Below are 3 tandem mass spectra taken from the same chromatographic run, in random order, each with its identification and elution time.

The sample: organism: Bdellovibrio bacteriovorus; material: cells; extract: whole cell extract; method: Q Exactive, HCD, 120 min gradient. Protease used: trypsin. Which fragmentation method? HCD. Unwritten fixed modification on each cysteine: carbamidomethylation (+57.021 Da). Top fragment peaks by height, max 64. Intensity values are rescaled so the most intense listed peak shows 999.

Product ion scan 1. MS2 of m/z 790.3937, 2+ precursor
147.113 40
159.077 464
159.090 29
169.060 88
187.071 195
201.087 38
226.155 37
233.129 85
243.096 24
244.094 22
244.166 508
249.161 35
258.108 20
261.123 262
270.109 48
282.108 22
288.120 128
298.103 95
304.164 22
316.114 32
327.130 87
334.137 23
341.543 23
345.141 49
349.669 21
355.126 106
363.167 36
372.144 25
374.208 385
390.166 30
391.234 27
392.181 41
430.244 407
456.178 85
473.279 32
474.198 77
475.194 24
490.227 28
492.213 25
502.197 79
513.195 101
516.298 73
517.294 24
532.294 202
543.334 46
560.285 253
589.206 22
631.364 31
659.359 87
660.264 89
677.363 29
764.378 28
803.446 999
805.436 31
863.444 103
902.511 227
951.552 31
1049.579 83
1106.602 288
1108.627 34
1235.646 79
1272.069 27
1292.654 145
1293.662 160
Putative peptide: SAEGEGFVPYLWPK, 99%
Peak identities: 147.113 -> y1 | 244.166 -> y2 | 430.244 -> y3 | 543.334 -> y4 | 803.446 -> y6 | 902.511 -> y7 | 1049.579 -> y8 | 1106.602 -> y9 | 1235.646 -> y10 | 1292.654 -> y11 | 159.077 -> b2 | 288.120 -> b3 | 345.141 -> b4 | 226.155 -> y2-18 | 270.109 -> b3-18 | 327.130 -> b4-18 | 456.178 -> b5-18 | 513.195 -> b6-18 | 660.264 -> b7-18 | 169.060 -> int EG-18 | 187.071 -> int EG | 201.087 -> int AE | 233.129 -> int PY-28 | 244.094 -> int GEG | 258.108 -> int AEG | 261.123 -> int PY | 298.103 -> int EGE-18 | 304.164 -> int GFV | 316.114 -> int EGE | 334.137 -> int EGF | 374.208 -> int PYL | 473.279 -> int VPYL | 560.285 -> int PYLW | 159.090 -> immonium W | 1293.662 -> y11 iso1
Elution time: 127.6 minutes

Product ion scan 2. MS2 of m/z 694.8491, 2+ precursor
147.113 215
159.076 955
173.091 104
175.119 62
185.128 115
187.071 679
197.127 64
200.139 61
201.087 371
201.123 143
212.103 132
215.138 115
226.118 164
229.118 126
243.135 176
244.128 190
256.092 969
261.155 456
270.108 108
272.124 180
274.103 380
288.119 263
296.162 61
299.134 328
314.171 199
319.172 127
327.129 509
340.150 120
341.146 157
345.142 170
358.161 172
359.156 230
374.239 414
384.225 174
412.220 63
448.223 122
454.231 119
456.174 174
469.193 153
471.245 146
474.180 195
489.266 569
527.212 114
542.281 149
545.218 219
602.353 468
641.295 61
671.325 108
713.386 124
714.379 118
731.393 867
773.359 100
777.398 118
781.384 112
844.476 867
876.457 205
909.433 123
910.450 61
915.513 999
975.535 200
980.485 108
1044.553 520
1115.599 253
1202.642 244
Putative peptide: DASAEAIEIDLNK, 99%
Peak identities: 147.113 -> y1 | 261.155 -> y2 | 374.239 -> y3 | 489.266 -> y4 | 602.353 -> y5 | 731.393 -> y6 | 844.476 -> y7 | 915.513 -> y8 | 1044.553 -> y9 | 1115.599 -> y10 | 187.071 -> b2 | 274.103 -> b3 | 345.142 -> b4 | 474.180 -> b5 | 545.218 -> b6 | 244.128 -> y2-17 | 713.386 -> y6-18 | 256.092 -> b3-18 | 327.129 -> b4-18 | 456.174 -> b5-18 | 527.212 -> b6-18 | 159.076 -> a2 | 173.091 -> int AE-28 | 185.128 -> int AI | 201.087 -> int AE | 201.123 -> int ID-28 | 215.138 -> int IE-28 | 229.118 -> int ID | 243.135 -> int IE | 270.108 -> int SAE-18 | 272.124 -> int AEA | 288.119 -> int SAE | 296.162 -> int EAI-18 | 314.171 -> int EAI | 340.150 -> int EID-18 | 358.161 -> int EID | 359.156 -> int ASAE | 471.245 -> int IEID
Elution time: 106.6 minutes

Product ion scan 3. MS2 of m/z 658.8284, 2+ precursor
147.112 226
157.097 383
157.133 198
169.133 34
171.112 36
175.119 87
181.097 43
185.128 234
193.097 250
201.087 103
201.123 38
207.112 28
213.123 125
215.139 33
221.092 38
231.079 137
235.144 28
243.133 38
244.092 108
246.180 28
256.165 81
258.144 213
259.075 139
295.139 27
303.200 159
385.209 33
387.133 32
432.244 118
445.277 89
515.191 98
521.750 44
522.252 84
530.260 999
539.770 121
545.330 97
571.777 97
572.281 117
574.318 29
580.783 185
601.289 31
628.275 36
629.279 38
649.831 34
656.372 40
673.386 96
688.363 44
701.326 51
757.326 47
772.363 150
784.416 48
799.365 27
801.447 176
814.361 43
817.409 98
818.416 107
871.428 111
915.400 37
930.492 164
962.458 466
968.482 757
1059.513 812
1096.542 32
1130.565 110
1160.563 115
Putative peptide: GVTPCQ[Deamidated]QLEGVK, 95%
Peak identities: 147.112 -> y1 | 246.180 -> y2 | 303.200 -> y3 | 432.244 -> y4 | 545.330 -> y5 | 673.386 -> y6 | 962.458 -> y8 | 1059.513 -> y9 | 530.260 -> y9^2+ | 1160.563 -> y10 | 580.783 -> y10^2+ | 157.097 -> b2 | 258.144 -> b3 | 784.416 -> y7-18 | 521.750 -> y9-17^2+ | 571.777 -> y10-18^2+ | 201.123 -> int VT | 215.139 -> int LE-28 | 243.133 -> int LE | 387.133 -> int PCQ[Deamidated] | 515.191 -> int PCQ[Deamidated]Q | 628.275 -> int PCQ[Deamidated]QL | 572.281 -> y10-18^2+ iso1
Elution time: 77.9 minutes